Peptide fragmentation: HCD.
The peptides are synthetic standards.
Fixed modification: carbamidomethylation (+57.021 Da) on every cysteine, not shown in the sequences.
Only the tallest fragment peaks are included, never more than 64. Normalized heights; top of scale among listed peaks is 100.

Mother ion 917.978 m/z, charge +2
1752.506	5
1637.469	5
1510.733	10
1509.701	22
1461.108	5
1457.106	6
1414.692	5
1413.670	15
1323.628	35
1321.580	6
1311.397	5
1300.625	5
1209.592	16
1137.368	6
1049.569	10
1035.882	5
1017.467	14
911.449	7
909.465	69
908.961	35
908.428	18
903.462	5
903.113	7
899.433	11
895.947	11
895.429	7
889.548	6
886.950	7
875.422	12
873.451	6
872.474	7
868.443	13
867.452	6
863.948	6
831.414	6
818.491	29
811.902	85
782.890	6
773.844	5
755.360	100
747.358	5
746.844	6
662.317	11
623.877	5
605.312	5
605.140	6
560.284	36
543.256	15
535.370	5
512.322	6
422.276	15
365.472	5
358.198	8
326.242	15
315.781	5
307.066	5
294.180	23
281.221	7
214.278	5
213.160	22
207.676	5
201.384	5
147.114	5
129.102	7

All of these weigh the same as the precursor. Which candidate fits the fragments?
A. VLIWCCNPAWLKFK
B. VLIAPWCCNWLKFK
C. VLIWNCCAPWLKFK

Option C.

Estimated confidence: firm
Fragment matches:
147.11: y1
294.18: y2
422.28: y3
818.49: y6
1049.57: y8
1209.59: y9
1323.63: y10
662.32: y10²⁺
1509.70: y11
755.36: y11²⁺
811.90: y12²⁺
868.44: y13²⁺
213.16: b2
326.24: b3
512.32: b4
1017.47: b8
1413.67: b11
129.10: y1-H2O
746.84: y11-NH3²⁺
908.96: p-H2O²⁺
909.47: p-NH3²⁺